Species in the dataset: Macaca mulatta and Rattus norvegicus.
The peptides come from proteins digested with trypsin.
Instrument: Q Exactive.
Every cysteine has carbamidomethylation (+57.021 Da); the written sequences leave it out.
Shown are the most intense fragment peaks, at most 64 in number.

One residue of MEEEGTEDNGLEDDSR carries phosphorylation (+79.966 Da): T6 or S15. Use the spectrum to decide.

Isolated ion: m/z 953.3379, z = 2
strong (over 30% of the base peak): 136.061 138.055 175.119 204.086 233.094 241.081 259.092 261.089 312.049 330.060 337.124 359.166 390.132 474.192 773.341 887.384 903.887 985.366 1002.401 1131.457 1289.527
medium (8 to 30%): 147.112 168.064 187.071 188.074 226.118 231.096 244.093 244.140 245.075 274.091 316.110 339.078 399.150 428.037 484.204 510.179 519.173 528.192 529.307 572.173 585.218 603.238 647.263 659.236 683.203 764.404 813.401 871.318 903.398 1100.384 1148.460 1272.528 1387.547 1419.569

Localized to S15: MEEEGTEDNGLEDDS[Phospho]R. Agreement with y4 at 572.173, y8 at 985.366 and y9 at 1100.384 is found for S15 but not for T6.

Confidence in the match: high
Ions assigned: 175.119: y1, 187.071: EG internal, 231.096: TE internal, 233.094: a2, 241.081: EE-H2O internal, 244.140: y2-H3PO4, 245.075: ED internal, 259.092: EE internal, 261.089: b2, 316.110: EEG internal, 359.166: y3-H3PO4, 390.132: b3, 474.192: y4-H3PO4, 519.173: b4, 572.173: y4, 603.238: y5-H3PO4, 659.236: b6-H2O, 683.203: y5-H2O, 773.341: y7-H3PO4, 871.318: y7, 887.384: y8-H3PO4, 985.366: y8, 1002.401: y9-H3PO4, 1100.384: y9, 1131.457: y10-H3PO4, 1289.527: y12-H3PO4